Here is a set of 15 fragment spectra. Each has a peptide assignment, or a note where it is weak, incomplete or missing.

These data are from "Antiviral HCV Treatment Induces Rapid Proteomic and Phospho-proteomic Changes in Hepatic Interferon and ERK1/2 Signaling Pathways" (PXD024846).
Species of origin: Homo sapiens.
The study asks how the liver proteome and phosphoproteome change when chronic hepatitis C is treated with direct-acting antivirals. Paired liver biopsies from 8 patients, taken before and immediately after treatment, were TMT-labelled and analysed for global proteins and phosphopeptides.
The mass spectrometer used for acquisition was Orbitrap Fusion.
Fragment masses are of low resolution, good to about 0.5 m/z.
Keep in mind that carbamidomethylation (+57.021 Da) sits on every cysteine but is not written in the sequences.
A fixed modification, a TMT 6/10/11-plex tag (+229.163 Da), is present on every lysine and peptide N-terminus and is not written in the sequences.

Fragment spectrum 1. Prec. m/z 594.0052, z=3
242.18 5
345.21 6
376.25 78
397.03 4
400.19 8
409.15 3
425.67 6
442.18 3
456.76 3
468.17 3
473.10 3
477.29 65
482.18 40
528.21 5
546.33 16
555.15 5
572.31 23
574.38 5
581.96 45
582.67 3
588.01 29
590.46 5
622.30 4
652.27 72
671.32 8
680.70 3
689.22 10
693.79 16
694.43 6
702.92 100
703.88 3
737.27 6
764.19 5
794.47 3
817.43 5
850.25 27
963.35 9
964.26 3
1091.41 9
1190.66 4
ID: S(ph)PGADLLQVLTK, 0.99
Share of listed intensity explained: 84% | Precursor neutral mass: 1778.994 Da
Fragment matches: 345.21 = y4++, 376.25 = y1, 397.03 = b1, 409.15 = y5++, 425.67 = b6++, 456.76 = y6-H2O++, 477.29 = y2, 482.18 = b7++, 546.33 = b8++, 572.31 = y3-H2O, 588.01 = p-H2O+++, 590.46 = y3, 622.30 = b4, 652.27 = b10++, 671.32 = y4-H2O, 689.22 = y4, 693.79 = b11-H2O++, 702.92 = b11++, 737.27 = b5, 817.43 = y5, 850.25 = b6, 963.35 = b7, 964.26 = b7 M+1, 1091.41 = b8, 1190.66 = b9

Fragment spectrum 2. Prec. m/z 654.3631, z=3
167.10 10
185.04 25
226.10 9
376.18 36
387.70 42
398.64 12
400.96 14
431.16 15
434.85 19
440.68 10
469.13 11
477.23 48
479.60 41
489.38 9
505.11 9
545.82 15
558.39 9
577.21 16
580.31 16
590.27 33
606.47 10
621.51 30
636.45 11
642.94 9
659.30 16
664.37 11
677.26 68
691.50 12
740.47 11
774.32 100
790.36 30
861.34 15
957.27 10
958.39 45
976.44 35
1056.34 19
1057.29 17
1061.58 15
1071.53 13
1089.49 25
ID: TVFSGS(ph)VSIPSITK, 0.65; else TVFS(ph)GSVSIPSITK, 0.20; else TVFSGSVS(ph)IPSITK, 0.10
Precursor neutral mass: 1960.067 Da
Fragment matches, assuming the first: 376.18 = y1, 387.70 = y5++, 477.23 = y2, 577.21 = b3, 590.27 = y3, 642.94 = b10++, 659.30 = y4-H2O, 664.37 = b4, 677.26 = y4, 774.32 = y5, 790.36 = b6-H3PO4, 976.44 = b8-H3PO4, 1056.34 = b8-H2O, 1089.49 = b9-H3PO4

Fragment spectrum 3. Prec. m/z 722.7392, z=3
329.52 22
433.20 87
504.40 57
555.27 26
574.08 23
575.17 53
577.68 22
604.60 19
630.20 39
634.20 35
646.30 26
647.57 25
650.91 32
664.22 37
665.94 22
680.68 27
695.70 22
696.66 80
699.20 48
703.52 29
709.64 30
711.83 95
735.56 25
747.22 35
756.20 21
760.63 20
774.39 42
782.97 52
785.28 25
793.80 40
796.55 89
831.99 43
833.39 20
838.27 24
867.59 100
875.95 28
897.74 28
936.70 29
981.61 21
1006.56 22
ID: not identified
Precursor neutral mass: 2165.196 Da

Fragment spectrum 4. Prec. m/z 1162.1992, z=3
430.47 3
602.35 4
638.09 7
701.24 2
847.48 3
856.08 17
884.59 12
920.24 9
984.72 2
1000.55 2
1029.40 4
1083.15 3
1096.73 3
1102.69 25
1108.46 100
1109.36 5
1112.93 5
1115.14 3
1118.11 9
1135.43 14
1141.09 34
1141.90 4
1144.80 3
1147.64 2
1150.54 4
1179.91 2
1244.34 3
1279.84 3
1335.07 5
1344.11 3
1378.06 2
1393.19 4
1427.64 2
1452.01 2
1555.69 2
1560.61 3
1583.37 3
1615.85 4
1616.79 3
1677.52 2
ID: EGSES(ph)QAEEM(ox)NEAGPPLEANTETRPEK, 0.70; else EGS(ph)ESQAEEM(ox)NEAGPPLEANTETRPEK, 0.25
Precursor neutral mass: 3483.576 Da
Fragment matches, assuming the first: 430.47 = y5++, 638.09 = y9++, 701.24 = b5-H3PO4, 856.08 = y13++, 884.59 = y14++, 920.24 = y15++, 1029.40 = b8-H3PO4, 1115.14 = y18++, 1141.09 = b19++, 1179.91 = y19++, 1244.34 = y20++, 1279.84 = y21++, 1378.06 = y23-H3PO4++, 1393.19 = b24-H3PO4++

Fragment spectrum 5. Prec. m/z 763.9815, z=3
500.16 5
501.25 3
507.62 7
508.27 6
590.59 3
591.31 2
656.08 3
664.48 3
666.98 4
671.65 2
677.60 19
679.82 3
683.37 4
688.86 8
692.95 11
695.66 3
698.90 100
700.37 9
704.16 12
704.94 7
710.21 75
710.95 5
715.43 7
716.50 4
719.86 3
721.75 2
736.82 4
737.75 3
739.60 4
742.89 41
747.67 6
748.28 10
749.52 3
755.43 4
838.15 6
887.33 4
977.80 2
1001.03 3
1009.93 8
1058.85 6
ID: unassigned
Precursor neutral mass: 2288.923 Da

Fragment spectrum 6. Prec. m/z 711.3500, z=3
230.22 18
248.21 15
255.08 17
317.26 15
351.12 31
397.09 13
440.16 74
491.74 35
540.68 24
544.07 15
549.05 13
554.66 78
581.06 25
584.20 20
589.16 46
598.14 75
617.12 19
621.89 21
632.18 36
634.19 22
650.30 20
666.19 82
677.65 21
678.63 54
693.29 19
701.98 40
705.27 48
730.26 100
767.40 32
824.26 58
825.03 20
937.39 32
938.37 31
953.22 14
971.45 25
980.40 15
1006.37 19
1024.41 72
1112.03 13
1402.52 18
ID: S(ph)GYIPSGHSLGTPEPAPR, 0.95
Share of listed intensity explained: 74% | Precursor neutral mass: 2131.028 Da
Fragment matches: 255.08 = y2-NH3, 397.09 = b1, 440.16 = y4, 549.05 = b9-H3PO4++, 554.66 = b8++, 581.06 = y11++, 589.16 = a3, 598.14 = b9++, 617.12 = b3, 632.18 = b4-H3PO4, 634.19 = b11-H3PO4++, 666.19 = y6, 678.63 = p-H3PO4+++, 693.29 = y14-NH3++ or y14-H2O++, 701.98 = y14++, 705.27 = p-H2O+++, 730.26 = b4, 767.40 = y7, 824.26 = y8, 937.39 = y9, 971.45 = b7, 1024.41 = y10, 1402.52 = y14

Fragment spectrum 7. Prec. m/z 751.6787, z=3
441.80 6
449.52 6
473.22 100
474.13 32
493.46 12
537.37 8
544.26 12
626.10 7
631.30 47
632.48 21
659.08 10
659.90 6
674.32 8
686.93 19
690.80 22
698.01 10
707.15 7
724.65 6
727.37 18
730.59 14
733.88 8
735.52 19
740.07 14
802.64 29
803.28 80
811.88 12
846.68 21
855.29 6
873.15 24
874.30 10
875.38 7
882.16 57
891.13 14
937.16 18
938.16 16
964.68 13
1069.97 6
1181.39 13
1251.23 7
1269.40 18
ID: none found
Precursor neutral mass: 2252.014 Da

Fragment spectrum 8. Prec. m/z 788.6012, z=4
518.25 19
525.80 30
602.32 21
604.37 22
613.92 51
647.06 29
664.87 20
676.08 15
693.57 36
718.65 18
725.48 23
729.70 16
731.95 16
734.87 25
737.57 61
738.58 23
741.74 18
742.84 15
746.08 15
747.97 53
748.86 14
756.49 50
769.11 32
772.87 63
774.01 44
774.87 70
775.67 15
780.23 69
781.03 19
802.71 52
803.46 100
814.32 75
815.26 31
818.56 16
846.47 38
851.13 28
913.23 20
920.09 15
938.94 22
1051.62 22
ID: DQEPDVHYDFEPHVSANAWS(ph)PVM(ox)R, 0.95
Share of listed intensity explained: 35% | Precursor neutral mass: 3150.376 Da
Fragment matches: 518.25 = y4, 525.80 = b7++, 602.32 = b3, 613.92 = b13+++, 647.06 = y16+++ or b14+++, 664.87 = b9++, 737.57 = b17+++, 780.23 = y19+++, 814.32 = b5, 815.26 = b5 M+1, 818.56 = y20+++, 920.09 = b13++, 1051.62 = y17++

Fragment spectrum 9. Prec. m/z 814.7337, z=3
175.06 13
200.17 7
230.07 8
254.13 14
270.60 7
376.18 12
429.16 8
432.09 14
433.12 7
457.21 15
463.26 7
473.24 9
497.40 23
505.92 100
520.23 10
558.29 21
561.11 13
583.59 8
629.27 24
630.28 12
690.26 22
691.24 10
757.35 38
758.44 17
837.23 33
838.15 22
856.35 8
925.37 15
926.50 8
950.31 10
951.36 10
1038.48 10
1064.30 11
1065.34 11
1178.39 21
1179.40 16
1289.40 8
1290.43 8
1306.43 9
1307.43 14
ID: NITAQVS(ph)IQNNLFEEQER, 0.99
Share of listed intensity explained: 63% | Precursor neutral mass: 2441.179 Da
Fragment matches: 175.06 = y1, 429.16 = a2, 432.09 = y3, 457.21 = b2, 463.26 = b7-H3PO4++, 558.29 = b3, 561.11 = y4, 583.59 = b9-H3PO4++, 629.27 = b4, 630.28 = b4 M+1, 690.26 = y5, 691.24 = y5 M+1, 757.35 = b5, 758.44 = b5 M+1, 837.23 = y6, 838.15 = y6 M+1, 856.35 = b6, 925.37 = b7-H3PO4, 926.50 = b7-H3PO4 M+1, 950.31 = y7, 1038.48 = b8-H3PO4, 1064.30 = y8, 1178.39 = y9, 1179.40 = y9 M+1, 1289.40 = y10-NH3, 1290.43 = y10-NH3 M+1, 1306.43 = y10

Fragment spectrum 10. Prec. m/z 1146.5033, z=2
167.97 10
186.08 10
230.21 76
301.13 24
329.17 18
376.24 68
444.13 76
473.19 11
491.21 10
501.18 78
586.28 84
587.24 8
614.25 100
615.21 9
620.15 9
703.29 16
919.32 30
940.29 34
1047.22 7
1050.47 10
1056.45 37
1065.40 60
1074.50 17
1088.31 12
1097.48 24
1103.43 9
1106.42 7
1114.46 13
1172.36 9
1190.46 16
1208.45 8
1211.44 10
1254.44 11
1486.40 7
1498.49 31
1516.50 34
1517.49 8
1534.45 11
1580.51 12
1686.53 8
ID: VDGIPNDSSDS(ph)EM(ox)EDK, 0.80; else VDGIPNDS(ph)SDSEM(ox)EDK, 0.10; else VDGIPNDSS(ph)DSEM(ox)EDK, 0.05
Precursor neutral mass: 2290.992 Da
Fragment matches, assuming the first: 301.13 = a1, 329.17 = b1, 376.24 = y1, 444.13 = b2, 473.19 = a3 or y2-H2O, 491.21 = y2, 501.18 = b3, 586.28 = a4, 614.25 = b4, 615.21 = b4 M+1, 620.15 = y3, 940.29 = b7, 1114.46 = b9, 1211.44 = b10-H2O, 1254.44 = y9-H3PO4, 1580.51 = y12-H3PO4

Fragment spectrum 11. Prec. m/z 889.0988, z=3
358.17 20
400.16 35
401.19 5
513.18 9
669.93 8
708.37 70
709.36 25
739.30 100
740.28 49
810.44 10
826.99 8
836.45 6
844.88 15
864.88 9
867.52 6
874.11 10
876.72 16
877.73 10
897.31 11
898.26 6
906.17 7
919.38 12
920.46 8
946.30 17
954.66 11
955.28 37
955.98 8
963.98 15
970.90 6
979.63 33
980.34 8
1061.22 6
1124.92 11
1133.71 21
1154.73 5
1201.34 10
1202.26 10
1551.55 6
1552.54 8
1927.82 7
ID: none found
Precursor neutral mass: 2664.275 Da

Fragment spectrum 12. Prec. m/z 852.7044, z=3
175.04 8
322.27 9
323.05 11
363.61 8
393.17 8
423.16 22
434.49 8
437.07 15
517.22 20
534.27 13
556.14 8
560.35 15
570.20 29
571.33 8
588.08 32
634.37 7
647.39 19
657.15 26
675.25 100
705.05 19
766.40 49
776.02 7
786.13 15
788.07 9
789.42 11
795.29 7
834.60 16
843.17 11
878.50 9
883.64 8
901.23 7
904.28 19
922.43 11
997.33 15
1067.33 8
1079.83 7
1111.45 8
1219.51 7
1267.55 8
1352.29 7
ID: GTEASPPQNNS(ph)GSSS(ph)PVFTFR, 0.65; else GTEASPPQNNS(ph)GSS(ph)SPVFTFR, 0.10; else GTEASPPQNNSGS(ph)SS(ph)PVFTFR, 0.10; else GTEASPPQNNS(ph)GS(ph)SSPVFTFR, 0.05
Precursor neutral mass: 2555.091 Da
Fragment matches, assuming the first: 175.04 = y1, 322.27 = y2, 423.16 = y3, 517.22 = b3, 556.14 = b9++, 560.35 = a4, 570.20 = y4, 571.33 = y4 M+1, 588.08 = b4, 657.15 = y11-H2O++ or b5-H2O, 675.25 = b5, 766.40 = y6, 795.29 = y14-H3PO4++, 883.64 = y15-H2O++, 922.43 = y8-H3PO4, 997.33 = b8, 1067.33 = b18++, 1111.45 = b9

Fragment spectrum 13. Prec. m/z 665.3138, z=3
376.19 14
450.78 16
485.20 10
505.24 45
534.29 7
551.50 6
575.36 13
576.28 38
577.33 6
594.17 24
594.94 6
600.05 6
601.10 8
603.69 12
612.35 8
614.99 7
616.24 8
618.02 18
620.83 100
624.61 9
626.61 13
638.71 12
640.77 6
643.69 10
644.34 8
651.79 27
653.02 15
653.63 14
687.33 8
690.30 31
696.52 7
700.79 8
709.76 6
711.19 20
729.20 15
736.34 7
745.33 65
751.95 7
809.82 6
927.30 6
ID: SS(ph)TGSPTS(ph)PLNAEK, 0.45; else S(ph)STGSPTS(ph)PLNAEK, 0.30; else SST(ph)GSPTS(ph)PLNAEK, 0.20; else SSTGS(ph)PTS(ph)PLNAEK, 0.05
Precursor neutral mass: 1992.920 Da
Fragment matches, assuming the first: 376.19 = y1, 450.78 = y6++, 485.20 = y7-H3PO4++, 505.24 = y2, 534.29 = y7++, 576.28 = y3, 577.33 = y3 M+1, 603.69 = b10-H3PO4++, 643.69 = b10-H2O++, 690.30 = y4, 700.79 = b11-H2O++, 709.76 = b11++, 711.19 = b5-H2O, 729.20 = b5, 736.34 = b12-H2O++, 745.33 = b12++, 809.82 = b13++, 927.30 = b7

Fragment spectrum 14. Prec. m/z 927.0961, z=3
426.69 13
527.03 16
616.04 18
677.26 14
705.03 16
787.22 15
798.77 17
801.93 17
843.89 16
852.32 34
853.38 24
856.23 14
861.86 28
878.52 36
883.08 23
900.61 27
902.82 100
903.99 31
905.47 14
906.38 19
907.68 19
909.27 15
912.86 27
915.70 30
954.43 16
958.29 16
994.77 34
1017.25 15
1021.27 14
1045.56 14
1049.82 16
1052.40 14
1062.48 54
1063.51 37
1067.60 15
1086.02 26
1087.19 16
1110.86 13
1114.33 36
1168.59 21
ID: unassigned
Precursor neutral mass: 2778.266 Da

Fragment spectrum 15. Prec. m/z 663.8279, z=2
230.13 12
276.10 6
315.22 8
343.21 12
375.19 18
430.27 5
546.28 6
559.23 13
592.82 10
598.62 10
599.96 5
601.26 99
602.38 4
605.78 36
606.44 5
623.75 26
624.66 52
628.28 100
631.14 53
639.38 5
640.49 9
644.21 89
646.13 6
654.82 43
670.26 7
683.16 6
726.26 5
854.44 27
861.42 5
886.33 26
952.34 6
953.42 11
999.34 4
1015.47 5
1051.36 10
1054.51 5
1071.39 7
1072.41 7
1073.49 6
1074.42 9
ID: ISES(ph)PEVTR, 0.99
Share of listed intensity explained: 52% | Precursor neutral mass: 1325.641 Da
Fragment matches: 276.10 = y2, 315.22 = a1, 343.21 = b1, 375.19 = y3, 430.27 = b2, 559.23 = b3, 601.26 = y5, 602.38 = y5 M+1, 628.28 = b4-H3PO4, 654.82 = p-H2O++, 670.26 = y6-H3PO4, 726.26 = b4, 854.44 = b6-H3PO4, 886.33 = y8-H3PO4, 952.34 = b6, 953.42 = b7-H3PO4, 1051.36 = b7, 1054.51 = b8-H3PO4